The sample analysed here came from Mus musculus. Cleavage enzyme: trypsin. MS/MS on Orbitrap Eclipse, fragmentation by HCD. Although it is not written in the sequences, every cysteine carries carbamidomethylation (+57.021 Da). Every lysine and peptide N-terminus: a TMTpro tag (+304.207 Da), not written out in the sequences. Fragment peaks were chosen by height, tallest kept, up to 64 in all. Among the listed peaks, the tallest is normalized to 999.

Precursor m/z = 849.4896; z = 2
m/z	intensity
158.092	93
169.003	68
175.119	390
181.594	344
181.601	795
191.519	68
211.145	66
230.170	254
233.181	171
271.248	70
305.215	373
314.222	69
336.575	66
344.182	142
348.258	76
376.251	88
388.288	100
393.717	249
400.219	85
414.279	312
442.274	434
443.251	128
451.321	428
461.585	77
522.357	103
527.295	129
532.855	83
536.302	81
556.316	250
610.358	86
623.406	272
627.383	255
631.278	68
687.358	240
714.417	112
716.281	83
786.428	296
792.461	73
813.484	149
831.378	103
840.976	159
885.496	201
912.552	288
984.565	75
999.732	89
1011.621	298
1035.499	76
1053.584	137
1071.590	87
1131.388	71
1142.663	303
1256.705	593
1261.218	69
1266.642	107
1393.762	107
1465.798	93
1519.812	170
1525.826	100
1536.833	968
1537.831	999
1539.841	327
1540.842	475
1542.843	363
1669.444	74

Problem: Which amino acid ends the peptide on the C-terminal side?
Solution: Arginine (R)

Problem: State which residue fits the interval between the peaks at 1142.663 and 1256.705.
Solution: Subtraction gives 114.042, which matches the residue mass of asparagine (N) (114.043).

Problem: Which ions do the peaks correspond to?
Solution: 175.12 = y1; 627.38 = y5; 714.42 = y6; 813.48 = y7; 912.55 = y8; 1011.62 = y9; 1142.66 = y10; 1256.71 = y11; 442.27 = b1; 556.32 = b2; 687.36 = b3; 786.43 = b4; 885.50 = b5; 984.57 = b6; 1071.59 = b7; 536.30 = b7(2+); 158.09 = y1-NH3; 400.22 = y3-NH3; 610.36 = y5-NH3; 1053.58 = b7-H2O; 527.30 = b7-H2O(2+); 414.28 = a1; 840.98 = parent-NH3(2+); 305.22 = intact tag

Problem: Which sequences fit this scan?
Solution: HNMVVVSPILER
Match confidence: 99%

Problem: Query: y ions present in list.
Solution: y1, y5, y6, y7, y8, y9, y10 and y11.

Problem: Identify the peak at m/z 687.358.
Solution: The peak at m/z 687.358 is assigned to b3, which represents the first 3 residues (HNM), charge 1+.

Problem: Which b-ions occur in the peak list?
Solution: b1, b2, b3, b4, b5, b6 and b7.